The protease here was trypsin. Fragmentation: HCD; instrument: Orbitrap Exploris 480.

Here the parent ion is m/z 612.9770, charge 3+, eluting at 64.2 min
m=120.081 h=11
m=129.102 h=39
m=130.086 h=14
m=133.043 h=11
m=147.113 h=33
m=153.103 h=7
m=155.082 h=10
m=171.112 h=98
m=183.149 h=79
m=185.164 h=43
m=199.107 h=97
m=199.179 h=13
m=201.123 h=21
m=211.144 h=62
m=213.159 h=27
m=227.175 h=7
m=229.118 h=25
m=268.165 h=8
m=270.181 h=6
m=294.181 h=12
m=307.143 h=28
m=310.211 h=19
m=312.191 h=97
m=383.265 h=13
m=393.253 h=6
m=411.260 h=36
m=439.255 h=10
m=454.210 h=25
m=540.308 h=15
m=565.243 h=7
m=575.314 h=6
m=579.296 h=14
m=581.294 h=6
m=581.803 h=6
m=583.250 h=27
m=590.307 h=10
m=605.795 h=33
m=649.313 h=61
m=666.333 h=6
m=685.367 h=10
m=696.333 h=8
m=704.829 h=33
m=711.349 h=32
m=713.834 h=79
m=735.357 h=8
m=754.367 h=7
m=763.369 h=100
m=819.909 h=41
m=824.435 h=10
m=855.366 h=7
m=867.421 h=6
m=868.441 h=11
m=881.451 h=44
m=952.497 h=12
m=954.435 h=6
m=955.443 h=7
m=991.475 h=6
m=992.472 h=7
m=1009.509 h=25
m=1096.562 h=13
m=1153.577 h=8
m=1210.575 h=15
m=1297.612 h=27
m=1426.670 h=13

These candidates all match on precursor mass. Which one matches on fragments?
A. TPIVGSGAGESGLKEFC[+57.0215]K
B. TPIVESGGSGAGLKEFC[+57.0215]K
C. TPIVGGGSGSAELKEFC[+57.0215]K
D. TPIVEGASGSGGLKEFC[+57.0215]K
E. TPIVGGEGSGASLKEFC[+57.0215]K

Choice B, TPIVESGGSGAGLKEFC[+57.0215]K. b and y ions that find a matching peak: 15 for A, 24 for B, 14 for C, 18 for D and 14 for E.

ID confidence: 99%
Ion assignments:
m/z 147.113: y1 +K
m/z 307.143: y2 +C[+57.0215]
m/z 454.210: y3 +F
m/z 583.250: y4 +E
m/z 711.349: y5 +K
m/z 824.435: y6 +L
m/z 881.451: y7 +G
m/z 952.497: y8 +A
m/z 1009.509: y9 +G
m/z 1096.562: y10 +S
m/z 1153.577: y11 +G
m/z 1210.575: y12 +G
m/z 605.795: y12^2
m/z 1297.612: y13 +S
m/z 649.313: y13^2
m/z 1426.670: y14 +E
m/z 713.834: y14^2
m/z 763.369: y15^2 +V
m/z 819.909: y16^2 +I
m/z 868.441: y17^2 +P
m/z 579.296: y17^3
m/z 199.107: b2 +TP
m/z 312.191: b3 +I
m/z 411.260: b4 +V
m/z 540.308: b5 +E
m/z 129.102: y1-18
m/z 130.086: y1-17
m/z 565.243: y4-18
m/z 992.472: y9-17
m/z 704.829: y14-18^2
m/z 754.367: y15-18^2
m/z 294.181: b3-18
m/z 393.253: b4-18
m/z 666.333: b7-18
m/z 867.421: b10-18
m/z 171.112: a2
m/z 383.265: a4
m/z 183.149: internal PI-28
m/z 185.164: internal IV-28
m/z 201.123: internal VE-28
m/z 211.144: internal PI
m/z 213.159: internal IV
m/z 229.118: internal VE
m/z 310.211: internal PIV
m/z 439.255: internal PIVE
m/z 120.081: imm(F)
m/z 133.043: imm(C(cam))